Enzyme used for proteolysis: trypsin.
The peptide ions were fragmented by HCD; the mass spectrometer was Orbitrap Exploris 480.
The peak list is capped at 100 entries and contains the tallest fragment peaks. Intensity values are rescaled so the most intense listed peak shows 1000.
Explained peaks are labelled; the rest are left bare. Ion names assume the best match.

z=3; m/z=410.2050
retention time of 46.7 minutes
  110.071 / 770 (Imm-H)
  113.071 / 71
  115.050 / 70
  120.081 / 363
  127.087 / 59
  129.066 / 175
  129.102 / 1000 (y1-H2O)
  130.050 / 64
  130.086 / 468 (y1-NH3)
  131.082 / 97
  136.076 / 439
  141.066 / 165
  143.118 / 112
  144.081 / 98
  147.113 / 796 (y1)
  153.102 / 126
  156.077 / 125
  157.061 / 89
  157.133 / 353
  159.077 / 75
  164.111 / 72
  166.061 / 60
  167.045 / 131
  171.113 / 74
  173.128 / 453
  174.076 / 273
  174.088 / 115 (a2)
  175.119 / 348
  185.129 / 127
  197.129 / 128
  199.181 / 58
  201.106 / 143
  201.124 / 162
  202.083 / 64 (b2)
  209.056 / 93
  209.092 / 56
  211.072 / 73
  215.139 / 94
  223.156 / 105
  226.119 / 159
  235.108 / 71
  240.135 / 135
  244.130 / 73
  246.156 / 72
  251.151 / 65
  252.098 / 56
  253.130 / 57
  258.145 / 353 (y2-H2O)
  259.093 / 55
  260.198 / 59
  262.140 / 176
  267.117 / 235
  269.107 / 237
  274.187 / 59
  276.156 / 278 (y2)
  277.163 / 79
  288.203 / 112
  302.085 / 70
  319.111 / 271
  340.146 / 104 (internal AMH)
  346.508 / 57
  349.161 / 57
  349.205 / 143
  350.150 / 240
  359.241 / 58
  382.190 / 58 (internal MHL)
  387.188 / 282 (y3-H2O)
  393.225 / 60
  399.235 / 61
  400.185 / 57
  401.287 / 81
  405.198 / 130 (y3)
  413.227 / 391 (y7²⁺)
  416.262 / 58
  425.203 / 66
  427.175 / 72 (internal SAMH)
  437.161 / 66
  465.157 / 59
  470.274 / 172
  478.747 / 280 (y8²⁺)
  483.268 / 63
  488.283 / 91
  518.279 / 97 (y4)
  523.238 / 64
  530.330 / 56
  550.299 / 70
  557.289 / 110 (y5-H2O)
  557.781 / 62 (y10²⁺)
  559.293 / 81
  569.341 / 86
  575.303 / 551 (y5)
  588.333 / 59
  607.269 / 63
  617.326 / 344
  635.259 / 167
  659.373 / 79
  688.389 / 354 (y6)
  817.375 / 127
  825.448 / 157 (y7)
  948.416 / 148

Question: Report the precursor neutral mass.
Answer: Applying (m/z − 1.00728) × 3 yields 1227.593 Da.

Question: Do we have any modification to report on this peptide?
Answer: No.

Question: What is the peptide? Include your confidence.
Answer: NSAMHLGLEEK
Reliability: 0.99
Apparently also in the isolation window: RIEAVAGAEALK, charge 3, m/z 409.91; its peaks: 260.198 y2 | 399.235 b3 | 470.274 b4 | 569.341 b5 | 588.333 y6 | 659.373 y7